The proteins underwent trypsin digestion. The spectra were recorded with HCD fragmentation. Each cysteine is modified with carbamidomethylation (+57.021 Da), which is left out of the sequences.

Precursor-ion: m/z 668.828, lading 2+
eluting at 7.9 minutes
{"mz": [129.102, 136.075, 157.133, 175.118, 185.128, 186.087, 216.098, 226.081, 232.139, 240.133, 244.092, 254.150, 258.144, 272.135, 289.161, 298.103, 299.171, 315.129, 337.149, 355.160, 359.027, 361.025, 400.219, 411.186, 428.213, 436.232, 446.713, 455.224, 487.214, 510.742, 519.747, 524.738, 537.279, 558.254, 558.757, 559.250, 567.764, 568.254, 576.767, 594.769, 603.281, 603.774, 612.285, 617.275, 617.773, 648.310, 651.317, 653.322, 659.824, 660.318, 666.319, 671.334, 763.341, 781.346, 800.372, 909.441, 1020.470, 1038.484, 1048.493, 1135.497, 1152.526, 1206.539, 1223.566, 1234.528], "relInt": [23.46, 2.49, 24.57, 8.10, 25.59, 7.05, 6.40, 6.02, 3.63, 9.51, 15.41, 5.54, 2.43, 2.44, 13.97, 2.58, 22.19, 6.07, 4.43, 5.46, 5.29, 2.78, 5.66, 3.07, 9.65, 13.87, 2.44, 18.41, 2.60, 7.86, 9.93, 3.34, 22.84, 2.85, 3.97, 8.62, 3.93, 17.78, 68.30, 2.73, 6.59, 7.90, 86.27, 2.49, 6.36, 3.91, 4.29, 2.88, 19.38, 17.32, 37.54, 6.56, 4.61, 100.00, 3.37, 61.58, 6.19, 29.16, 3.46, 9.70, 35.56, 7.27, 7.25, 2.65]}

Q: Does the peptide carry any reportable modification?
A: None to report.

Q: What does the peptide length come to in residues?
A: Its length is 12 residues.

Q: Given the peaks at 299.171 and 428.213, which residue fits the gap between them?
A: Gap 129.042: glutamate (E), residue mass 129.043.

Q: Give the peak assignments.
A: {"175.118": "y1 +R", "232.139": "y2 +G", "289.161": "y3 +G", "436.232": "y4 +F", "537.279": "y5 +T", "666.319": "y6 +E", "781.346": "y7 +D", "909.441": "y8 +K", "455.224": "y8++", "1038.484": "y9 +E", "519.747": "y9++", "1152.526": "y10 +N", "576.767": "y10++", "1223.566": "y11 +A", "612.285": "y11++", "185.128": "b2 +IA", "299.171": "b3 +N", "428.213": "b4 +E", "671.334": "b6 +KD", "800.372": "b7 +E", "1048.493": "b9 +TF", "272.135": "y3-NH3", "648.310": "y6-H2O", "763.341": "y7-H2O", "446.713": "y8-NH3++", "1020.470": "y9-H2O", "510.742": "y9-H2O++", "1135.497": "y10-NH3", "567.764": "y10-H2O++", "568.254": "y10-NH3++", "1206.539": "y11-NH3", "603.281": "y11-H2O++", "603.774": "y11-NH3++", "411.186": "b4-NH3", "653.322": "b6-H2O", "157.133": "a2", "400.219": "a4", "659.824": "parent-H2O++", "660.318": "parent-NH3++", "186.087": "int AN", "216.098": "int NE-CO", "226.081": "int NE-H2O", "240.133": "int EK-H2O", "244.092": "int NE", "258.144": "int EK", "315.129": "int ANE", "487.214": "int NEKD"}

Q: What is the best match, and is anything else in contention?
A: {"IANEKDETFGGR": "99%"}

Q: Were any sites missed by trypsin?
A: The chain stayed uncut after K5, which makes 1.

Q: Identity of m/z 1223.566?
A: m/z 1223.566 is labelled y11, which refers to the last 11 residues (ANEKDETFGGR), charge 1+.